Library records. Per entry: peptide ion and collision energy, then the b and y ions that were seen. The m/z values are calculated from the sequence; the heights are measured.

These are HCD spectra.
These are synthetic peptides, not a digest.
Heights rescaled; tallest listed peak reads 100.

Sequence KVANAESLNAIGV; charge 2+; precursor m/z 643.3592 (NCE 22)
118.09 [2.00] y1 / 175.11 [18.99] y2 / 288.19 [17.00] y3 / 299.21 [2.00] b3 / 359.23 [4.00] y4
413.25 [1.00] b4 / 464.25 [18.99] b9++ / 473.27 [3.00] y5 / 484.29 [3.00] b5 / 499.77 [100.00] b10++
556.31 [40.99] b11++ / 584.82 [18.01] b12++ / 613.33 [5.00] b6 / 673.39 [2.00] y7 / 700.36 [2.00] b7
813.45 [5.00] b8 / 927.49 [6.00] b9 / 998.53 [60.01] b10 / 1111.61 [14.00] b11 / 1168.63 [3.00] b12

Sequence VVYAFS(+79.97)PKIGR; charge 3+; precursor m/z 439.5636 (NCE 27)
175.12 [5.00] y1 / 199.14 [22.00] b2 / 232.14 [5.00] y2 / 285.69 [4.00] y5++ / 345.22 [6.00] y3
369.19 [3.00] y6++ / 442.72 [8.00] y7++ / 473.32 [2.00] y4 / 478.24 [22.00] y8++ / 559.77 [100.00] y9++
570.37 [25.00] y5 / 609.31 [18.01] y10++ / 737.37 [3.00] y6 / 884.44 [3.00] y7 / 955.48 [3.00] y8

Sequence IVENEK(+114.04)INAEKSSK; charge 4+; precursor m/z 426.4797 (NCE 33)
147.11 [33.01] y1 / 213.16 [54.98] b2 / 225.14 [5.00] y4++ / 234.14 [36.01] y2 / 289.66 [3.00] y5++
321.18 [96.00] y3 / 325.18 [21.00] y6++ / 342.20 [6.00] b3 / 382.20 [50.00] y7++ / 416.56 [3.00] y10+++
438.74 [50.00] y8++ / 449.27 [64.99] y4 / 454.57 [4.00] y11+++ / 456.25 [5.00] b4 / 497.59 [1.00] y12+++
530.61 [4.00] y13+++ / 559.81 [35.01] y9++ / 563.30 [3.00] b9++ / 578.31 [48.00] y5 / 585.29 [5.00] b5
624.33 [35.01] y10++ / 649.35 [66.02] y6 / 681.35 [36.01] y11++ / 745.88 [20.00] y12++ / 763.39 [100.00] y7
827.43 [3.00] b6 / 876.48 [48.00] y8 / 1118.62 [7.00] y9 / 1247.66 [2.00] y10

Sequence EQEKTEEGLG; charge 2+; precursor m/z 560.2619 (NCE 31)
189.12 [83.69] y2 / 246.14 [20.41] y3 / 258.11 [32.64] b2 / 375.19 [10.21] y4 / 387.15 [6.12] b3
437.69 [2.04] b7++ / 466.20 [14.28] b8++ / 495.74 [2.04] y9++ / 515.25 [6.12] b4 / 605.28 [4.08] y6
616.29 [8.16] b5 / 733.37 [28.56] y7 / 745.34 [10.21] b6 / 862.42 [59.18] y8 / 874.38 [12.24] b7
931.40 [100.00] b8

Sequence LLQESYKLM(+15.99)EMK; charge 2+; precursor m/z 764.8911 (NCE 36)
147.11 [70.12] y1 / 227.18 [76.27] b2 / 278.15 [100.00] y2 / 355.23 [42.26] b3 / 407.20 [27.83] y3
484.28 [19.59] b4 / 523.26 [6.19] y8++ / 554.23 [49.49] y4 / 651.81 [8.25] y10++ / 667.32 [76.27] y5
708.35 [7.21] y11++ / 795.41 [40.21] y6 / 958.47 [35.06] y7 / 975.55 [5.15] b8 / 1045.51 [69.09] y8
1174.55 [40.21] y9

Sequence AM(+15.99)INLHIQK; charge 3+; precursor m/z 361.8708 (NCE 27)
147.11 [66.02] y1 / 194.63 [3.00] y3++ / 219.08 [56.98] b2 / 263.16 [25.00] y4++ / 275.17 [45.00] y2
319.70 [17.00] y5++ / 332.16 [6.00] b3 / 348.68 [5.00] b6++ / 376.72 [60.01] y6++ / 388.26 [83.01] y3
433.27 [81.98] y7++ / 506.78 [29.00] y8++ / 525.31 [72.02] y4 / 559.29 [5.00] b5 / 638.40 [54.00] y5
696.35 [4.00] b6 / 752.44 [100.00] y6 / 865.53 [5.00] y7

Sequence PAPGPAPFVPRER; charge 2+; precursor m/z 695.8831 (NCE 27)
169.10 [3.00] b2 / 175.12 [8.00] y1 / 323.17 [5.00] b4 / 491.26 [2.00] b6 / 534.80 [2.00] y9++
557.32 [2.00] y4 / 611.84 [100.00] y11++ / 647.36 [10.00] y12++ / 834.45 [1.00] b9 / 900.51 [5.00] y7
1068.59 [2.00] y9 / 1125.62 [1.00] y10 / 1216.65 [4.00] b12 / 1222.67 [2.00] y11

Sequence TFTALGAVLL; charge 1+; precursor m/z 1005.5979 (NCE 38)
245.19 [10.45] y2 / 249.12 [100.00] b2 / 350.17 [52.25] b3 / 421.21 [19.40] b4 / 534.29 [8.95] b5
591.31 [10.45] b6 / 662.35 [13.43] b7

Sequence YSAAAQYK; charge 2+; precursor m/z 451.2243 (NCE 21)
147.11 [2.00] y1 / 251.10 [50.00] b2 / 310.18 [5.00] y2 / 322.14 [6.00] b3 / 326.18 [3.00] y6++
369.69 [2.00] y7++ / 393.18 [4.00] b4 / 438.23 [4.00] y3 / 509.27 [18.01] y4 / 580.31 [30.00] y5
592.27 [1.00] b6 / 651.35 [100.00] y6 / 738.38 [60.01] y7

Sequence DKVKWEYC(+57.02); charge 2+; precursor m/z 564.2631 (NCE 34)
179.05 [100.00] y1 / 244.13 [16.00] b2 / 342.11 [29.00] y2 / 343.20 [14.00] b3 / 393.71 [1.00] b6++
471.29 [3.00] b4 / 475.24 [3.00] b7++ / 506.75 [4.00] y7++ / 657.23 [3.00] y4 / 657.37 [2.00] b5
785.33 [9.00] y5 / 786.41 [4.00] b6 / 884.40 [8.00] y6 / 949.48 [5.00] b7

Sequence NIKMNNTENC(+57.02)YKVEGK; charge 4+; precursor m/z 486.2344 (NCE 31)
147.11 [83.01] y1 / 204.13 [100.00] y2 / 228.13 [18.01] b2 / 244.14 [11.00] b4++ / 333.18 [34.01] y3
356.23 [24.00] b3 / 432.25 [40.99] y4 / 442.22 [26.00] y7++ / 487.27 [33.01] b4 / 499.24 [74.02] y8++
560.34 [18.01] y5 / 563.76 [91.02] y9++ / 601.31 [34.01] b5 / 614.29 [64.99] y10++ / 715.36 [23.00] b6
723.40 [32.01] y6 / 883.43 [29.00] y7

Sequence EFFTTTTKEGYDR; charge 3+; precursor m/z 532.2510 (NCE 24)
175.12 [2.00] y1 / 277.12 [7.00] b2 / 384.19 [4.00] y6++ / 434.71 [8.00] y7++ / 453.21 [1.00] y3
485.24 [31.01] y8++ / 510.23 [10.00] y4 / 535.76 [64.01] y9++ / 586.28 [100.00] y10++ / 639.27 [10.00] y5
659.82 [81.98] y11++ / 733.35 [6.00] y12++ / 767.37 [1.00] y6 / 868.42 [1.00] y7 / 969.46 [1.00] y8

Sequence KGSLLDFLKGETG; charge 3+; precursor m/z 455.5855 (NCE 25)
177.09 [33.01] y2 / 186.12 [2.00] b2 / 250.17 [5.00] b5++ / 273.16 [1.00] b3 / 302.67 [7.00] y6++
307.68 [7.00] b6++ / 363.15 [2.00] y4 / 376.20 [23.00] y7++ / 381.21 [3.00] b7++ / 386.24 [79.98] b4
433.72 [3.00] y8++ / 491.25 [56.01] y5 / 499.32 [45.00] b5 / 530.31 [5.00] b10++ / 594.83 [89.01] b11++
604.33 [60.99] y6 / 614.35 [100.00] b6 / 645.36 [40.99] b12++ / 751.40 [25.00] y7 / 761.42 [40.99] b7
866.43 [21.00] y8 / 874.50 [23.00] b8 / 1002.60 [2.00] b9

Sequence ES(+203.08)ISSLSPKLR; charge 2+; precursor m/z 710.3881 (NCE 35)
175.12 [23.00] y1 / 400.75 [7.00] y7++ / 444.27 [29.00] y8++ / 500.81 [20.00] y9++ / 513.35 [54.00] y4
600.38 [70.02] y5 / 713.47 [35.01] y6 / 800.50 [50.00] y7 / 887.53 [100.00] y8 / 1000.61 [14.00] y9